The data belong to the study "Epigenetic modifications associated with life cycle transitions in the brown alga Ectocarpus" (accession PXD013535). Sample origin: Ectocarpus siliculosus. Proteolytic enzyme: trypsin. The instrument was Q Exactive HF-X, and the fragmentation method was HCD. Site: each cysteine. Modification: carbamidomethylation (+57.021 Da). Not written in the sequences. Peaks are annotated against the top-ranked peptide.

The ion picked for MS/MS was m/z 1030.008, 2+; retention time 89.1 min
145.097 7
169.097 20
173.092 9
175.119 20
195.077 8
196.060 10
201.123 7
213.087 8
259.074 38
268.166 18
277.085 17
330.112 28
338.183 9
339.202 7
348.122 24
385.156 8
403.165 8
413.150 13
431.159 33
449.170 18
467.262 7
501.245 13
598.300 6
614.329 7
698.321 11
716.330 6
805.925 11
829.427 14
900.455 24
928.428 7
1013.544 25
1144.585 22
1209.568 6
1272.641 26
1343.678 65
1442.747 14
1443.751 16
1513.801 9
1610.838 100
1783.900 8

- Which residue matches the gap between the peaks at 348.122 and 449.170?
  The match is threonine (T): gap 101.048, residue mass 101.048.

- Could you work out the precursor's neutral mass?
  2058.001 Da, the result of (m/z minus 1.00728) times 2.

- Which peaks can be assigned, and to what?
  175.119: y1 +R; 338.183: y2 +Y; 501.245: y3 +Y; 614.329: y4 +L; 829.427: y6 +NT; 900.455: y7 +A; 1013.544: y8 +L; 1144.585: y9 +M; 1272.641: y10 +Q; 1343.678: y11 +A; 1442.747: y12 +V; 1610.838: y14 +PA; 805.925: y14 2+; 277.085: b2 +EM[+15.9949]; 348.122: b3 +A; 449.170: b4 +T; 716.330: b7 +PAV; 213.087: b2-CH4SO; 259.074: b2-H2O; 330.112: b3-H2O; 431.159: b4-H2O; 698.321: b7-H2O; 145.097: internal-AT-CO; 169.097: internal-PA; 173.092: internal-AT; 268.166: internal-PAV; 339.202: internal-PAVA; 467.262: internal-PAVAQ; 598.300: internal-PAVAQM; 1443.751: y12 isotope

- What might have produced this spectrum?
    EM[+15.9949]ATPAVAQMLANTLYYR: 99%

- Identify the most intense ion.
  What appears at m/z 1610.838 is y14, namely the last 14 residues (PAVAQMLANTLYYR), charge 1+.

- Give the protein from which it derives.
  Proteasome subunit beta (Esi_0347_0034, D7FYM7), residues 121 to 138.

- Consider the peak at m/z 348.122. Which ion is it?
  The ion b3 accounts for m/z 348.122: the first 3 residues (EMA), charge 1+.